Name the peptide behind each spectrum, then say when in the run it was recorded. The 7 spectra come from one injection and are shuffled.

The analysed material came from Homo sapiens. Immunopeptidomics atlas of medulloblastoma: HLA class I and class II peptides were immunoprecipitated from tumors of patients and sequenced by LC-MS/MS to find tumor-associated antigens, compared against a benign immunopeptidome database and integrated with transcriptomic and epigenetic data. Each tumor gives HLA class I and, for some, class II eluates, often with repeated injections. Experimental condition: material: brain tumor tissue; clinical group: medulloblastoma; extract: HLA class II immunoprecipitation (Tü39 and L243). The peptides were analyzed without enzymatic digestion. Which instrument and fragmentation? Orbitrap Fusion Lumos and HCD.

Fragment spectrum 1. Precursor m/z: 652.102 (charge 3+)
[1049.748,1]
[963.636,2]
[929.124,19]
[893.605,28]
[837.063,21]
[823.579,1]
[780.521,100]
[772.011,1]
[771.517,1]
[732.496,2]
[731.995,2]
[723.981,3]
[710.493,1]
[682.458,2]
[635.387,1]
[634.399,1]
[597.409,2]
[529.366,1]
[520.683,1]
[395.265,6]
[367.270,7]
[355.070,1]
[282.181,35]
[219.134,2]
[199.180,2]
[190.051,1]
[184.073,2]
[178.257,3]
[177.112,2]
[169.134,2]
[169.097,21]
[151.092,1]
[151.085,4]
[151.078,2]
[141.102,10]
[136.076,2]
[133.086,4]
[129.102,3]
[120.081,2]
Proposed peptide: PALLPVASRLLLLPRVLL
ID confidence: 0.99
Annotated peaks:
ion	m/z
a2	141.102
b2-H2O	151.085
b2	169.097
b3	282.181
a4	367.270
b4	395.265
y5	597.409
y12(2+)	682.458
y6	710.493
y13(2+)	731.995
y13(2+)+i	732.496
y14-H2O(2+)	771.517
y14-NH3(2+)	772.011
y14(2+)	780.521
y7	823.579
y15(2+)	837.063
y16(2+)	893.605
y17(2+)	929.124
y9	1049.748
RT (min): 97.4

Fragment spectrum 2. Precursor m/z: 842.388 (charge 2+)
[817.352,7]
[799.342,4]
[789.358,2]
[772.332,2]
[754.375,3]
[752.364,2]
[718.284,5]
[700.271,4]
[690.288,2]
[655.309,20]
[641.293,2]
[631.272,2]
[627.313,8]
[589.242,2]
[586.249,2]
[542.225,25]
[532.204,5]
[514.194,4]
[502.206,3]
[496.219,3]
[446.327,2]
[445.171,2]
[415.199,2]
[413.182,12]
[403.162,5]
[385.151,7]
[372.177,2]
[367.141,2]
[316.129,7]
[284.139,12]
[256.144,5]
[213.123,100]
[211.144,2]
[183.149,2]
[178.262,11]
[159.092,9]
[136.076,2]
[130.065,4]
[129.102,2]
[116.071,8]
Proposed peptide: ESWEWVPWEELPP
ID confidence: 0.99
Annotated peaks:
ion	m/z
y1	116.071
immonium W	159.092
internal LP-CO	183.149
internal LP	211.144
y2	213.123
internal PW-CO	256.144
internal PW	284.139
internal WE	316.129
internal EEL	372.177
b3-H2O	385.151
b3	403.162
internal PWE	413.182
internal EWV	415.199
internal WEE	445.171
internal WEW	502.206
b4-H2O	514.194
b4	532.204
internal PWEE	542.225
internal SWEW	589.242
internal PWEEL	655.309
a5	690.288
b5-H2O	700.271
b5	718.284
y6-H2O	752.364
a6	789.358
b6-H2O	799.342
b6	817.352
RT (min): 102.8

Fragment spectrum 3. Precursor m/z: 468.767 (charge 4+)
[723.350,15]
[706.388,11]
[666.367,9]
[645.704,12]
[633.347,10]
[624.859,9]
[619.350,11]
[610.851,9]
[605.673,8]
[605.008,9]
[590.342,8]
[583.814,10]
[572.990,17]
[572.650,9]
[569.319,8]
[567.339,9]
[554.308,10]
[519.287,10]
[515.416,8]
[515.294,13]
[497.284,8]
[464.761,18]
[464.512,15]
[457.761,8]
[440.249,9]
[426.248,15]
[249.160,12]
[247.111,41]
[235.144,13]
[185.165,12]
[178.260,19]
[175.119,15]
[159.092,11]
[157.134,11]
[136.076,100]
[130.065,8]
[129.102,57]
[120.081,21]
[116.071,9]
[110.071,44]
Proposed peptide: RNPRQINWTVLYRR
ID confidence: 0.99
Annotated peaks:
ion	m/z
immonium Y	136.076
immonium W	159.092
y1	175.119
b7(2+)	440.249
parent-NH3(4+)	464.512
parent-NH3(4+)+i	464.761
y7(2+)	497.284
y8(2+)	554.308
y13(3+)	572.650
y13(3+)+i	572.990
b9(2+)	583.814
y4-NH3	590.342
y9(2+)	610.851
b10(2+)	633.347
y10-NH3(2+)	666.367
RT (min): 42.7

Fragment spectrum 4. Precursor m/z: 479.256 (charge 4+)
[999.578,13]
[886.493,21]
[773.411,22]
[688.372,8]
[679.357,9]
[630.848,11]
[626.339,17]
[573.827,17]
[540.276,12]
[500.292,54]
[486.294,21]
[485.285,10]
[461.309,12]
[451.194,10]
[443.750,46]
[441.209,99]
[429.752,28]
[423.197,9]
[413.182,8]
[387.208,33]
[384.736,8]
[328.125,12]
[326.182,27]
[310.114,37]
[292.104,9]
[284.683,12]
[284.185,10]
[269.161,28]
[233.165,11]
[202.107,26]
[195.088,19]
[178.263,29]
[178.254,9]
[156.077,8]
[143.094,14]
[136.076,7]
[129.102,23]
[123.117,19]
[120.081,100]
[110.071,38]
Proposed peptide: KVNFHFILFNNVDGHL
ID confidence: 0.99
Annotated peaks:
ion	m/z
immonium H	110.071
immonium F	120.081
internal GH	195.088
y2	269.161
internal DGH	310.114
y3	326.182
b6(2+)	387.208
y4-H2O	423.197
y4	441.209
b7(2+)	443.750
b8(2+)	500.292
y5	540.276
b9(2+)	573.827
b5	626.339
b10(2+)	630.848
b11-NH3(2+)	679.357
b6	773.411
b7	886.493
b8	999.578
RT (min): 70.5

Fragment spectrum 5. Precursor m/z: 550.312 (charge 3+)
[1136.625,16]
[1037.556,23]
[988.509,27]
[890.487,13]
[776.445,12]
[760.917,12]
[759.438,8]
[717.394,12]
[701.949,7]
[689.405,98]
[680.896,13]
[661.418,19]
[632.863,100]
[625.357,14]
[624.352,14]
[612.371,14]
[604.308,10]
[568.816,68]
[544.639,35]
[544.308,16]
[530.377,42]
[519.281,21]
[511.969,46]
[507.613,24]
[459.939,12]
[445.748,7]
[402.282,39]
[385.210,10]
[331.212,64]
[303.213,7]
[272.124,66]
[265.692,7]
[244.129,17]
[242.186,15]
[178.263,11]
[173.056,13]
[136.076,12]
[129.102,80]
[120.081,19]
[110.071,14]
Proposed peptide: DGVIKVFNDMKVRK
ID confidence: 0.99
Annotated peaks:
ion	m/z
immonium F	120.081
y1-H2O	129.102
b2	173.056
internal IK	242.186
a3	244.129
y4(2+)	265.692
b3	272.124
y2	303.213
y5(2+)	331.212
b4	385.210
y3	402.282
y7(2+)	445.748
y11(3+)	459.939
y13(3+)	511.969
y8(2+)	519.281
y4	530.377
parent-H2O(3+)	544.308
parent-NH3(3+)	544.639
y9(2+)	568.816
b6	612.371
y10-NH3(2+)	624.352
y10(2+)	632.863
y5	661.418
y11-NH3(2+)	680.896
y11(2+)	689.405
b7	759.438
y6	776.445
y7	890.487
b9	988.509
y8	1037.556
y9	1136.625
RT (min): 42.8

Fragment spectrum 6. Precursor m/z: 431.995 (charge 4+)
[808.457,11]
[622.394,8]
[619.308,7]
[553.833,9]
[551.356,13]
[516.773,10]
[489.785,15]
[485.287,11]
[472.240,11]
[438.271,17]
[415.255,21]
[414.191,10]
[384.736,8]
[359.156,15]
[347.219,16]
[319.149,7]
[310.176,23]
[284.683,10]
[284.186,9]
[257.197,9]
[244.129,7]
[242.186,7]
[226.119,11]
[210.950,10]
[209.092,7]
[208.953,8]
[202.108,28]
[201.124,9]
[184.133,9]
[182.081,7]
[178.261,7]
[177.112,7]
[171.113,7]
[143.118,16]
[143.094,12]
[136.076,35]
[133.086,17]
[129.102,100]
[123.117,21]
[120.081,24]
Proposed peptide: DKDLFKAVDAALKKY
ID confidence: 0.99
Annotated peaks:
ion	m/z
immonium F	120.081
immonium Y	136.076
internal AV-CO	143.118
internal AV	171.113
y1	182.081
b2-H2O	226.119
internal LK	242.186
b2	244.129
internal KK	257.197
y2	310.176
y6(2+)	347.219
b3	359.156
y3	438.271
b4	472.240
y9(2+)	489.785
b9(2+)	516.773
y4	551.356
y10(2+)	553.833
b5	619.308
y5	622.394
y7	808.457
RT (min): 62.2

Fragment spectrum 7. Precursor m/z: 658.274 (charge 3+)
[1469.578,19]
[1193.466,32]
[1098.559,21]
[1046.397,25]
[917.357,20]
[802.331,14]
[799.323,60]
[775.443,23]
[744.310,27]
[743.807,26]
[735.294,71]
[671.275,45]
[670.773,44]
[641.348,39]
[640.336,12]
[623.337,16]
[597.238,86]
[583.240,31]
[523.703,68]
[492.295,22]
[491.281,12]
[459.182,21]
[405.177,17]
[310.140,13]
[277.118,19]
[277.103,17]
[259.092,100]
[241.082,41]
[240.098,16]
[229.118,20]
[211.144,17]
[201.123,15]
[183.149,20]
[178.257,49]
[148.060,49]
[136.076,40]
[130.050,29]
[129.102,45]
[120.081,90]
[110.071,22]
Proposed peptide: DRDHFMDEFFEQVEE
ID confidence: 0.99
Annotated peaks:
ion	m/z
immonium H	110.071
immonium F	120.081
y1-H2O	130.050
y1	148.060
internal VE-CO	201.123
internal VE	229.118
y2-H2O	259.092
y2	277.103
internal EF	277.118
internal FEQ	405.177
b7(2+)	459.182
b8(2+)	523.703
b9(2+)	597.238
b10(2+)	670.773
b10(2+)+i	671.275
b11(2+)	735.294
b12(2+)	799.323
b6	802.331
b7	917.357
b8	1046.397
b9	1193.466
b11	1469.578
RT (min): 79.1